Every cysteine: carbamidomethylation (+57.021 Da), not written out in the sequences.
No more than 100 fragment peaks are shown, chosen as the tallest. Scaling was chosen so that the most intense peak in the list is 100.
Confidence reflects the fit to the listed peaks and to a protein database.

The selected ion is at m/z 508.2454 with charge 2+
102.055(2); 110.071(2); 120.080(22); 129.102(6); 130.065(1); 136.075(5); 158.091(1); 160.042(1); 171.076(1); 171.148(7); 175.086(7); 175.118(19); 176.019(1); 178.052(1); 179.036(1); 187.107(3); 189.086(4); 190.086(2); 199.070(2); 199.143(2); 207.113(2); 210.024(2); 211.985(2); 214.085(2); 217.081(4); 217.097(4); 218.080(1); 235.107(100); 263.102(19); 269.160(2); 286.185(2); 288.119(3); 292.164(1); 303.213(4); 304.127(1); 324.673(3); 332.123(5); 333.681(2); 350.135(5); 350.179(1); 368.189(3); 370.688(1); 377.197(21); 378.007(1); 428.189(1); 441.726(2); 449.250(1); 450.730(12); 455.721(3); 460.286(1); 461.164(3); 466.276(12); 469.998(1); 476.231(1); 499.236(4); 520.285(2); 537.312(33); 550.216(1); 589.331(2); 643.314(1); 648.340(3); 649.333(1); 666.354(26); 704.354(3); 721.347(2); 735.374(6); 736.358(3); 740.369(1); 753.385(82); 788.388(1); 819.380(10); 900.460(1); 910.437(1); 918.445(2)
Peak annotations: 175.118 [y1]; 303.213 [y2]; 466.276 [y3]; 537.312 [y4]; 269.160 [y4^2]; 666.354 [y5]; 333.681 [y5^2]; 753.385 [y6]; 377.197 [y6^2]; 900.460 [y7]; 450.730 [y7^2]; 263.102 [b2]; 350.135 [b3]; 550.216 [b5]; 158.091 [y1-17]; 286.185 [y2-17]; 449.250 [y3-17]; 520.285 [y4-17]; 648.340 [y5-18]; 649.333 [y5-17]; 324.673 [y5-18^2]; 735.374 [y6-18]; 736.358 [y6-17]; 368.189 [y6-18^2]; 441.726 [y7-18^2]; 332.123 [b3-18]; 461.164 [b4-18]; 235.107 [a2]; 499.236 [p-18^2]; 189.086 [internal SE-28]; 199.070 [internal SE-18]; 217.081 [internal SE]; 288.119 [internal SEA]; 292.164 [internal YK]; 102.055 [imm. E]; 120.080 [imm. F]; 136.075 [imm. Y]; 218.080 [internal SE 13C]
Possible peptides: {"DFSEAYKR": "very high, 99%"}
PTMs: none
Calculated monoisotopic mass: 1014.4771 Da
Mass error: -0.8 ppm
Bonds covered: 7 of 7
From protein: 2',3'-cyclic-nucleotide 3'-phosphodiesterase (Cnp, P16330)
Residues: 95-102
Organism: Mus musculus
Peptide ends: one end was not made by the enzyme

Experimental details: Organisms in this study: Mus musculus and Rattus norvegicus. Recorded for this sample: material: brain plasma membrane-enriched fraction; genotype: TRPC1 knockout; treatment: affinity purification with anti-TRPC1 antibodies (1A+1B); extract: solubilised in ComplexioLyte CL-91. The digest was prepared with trypsin.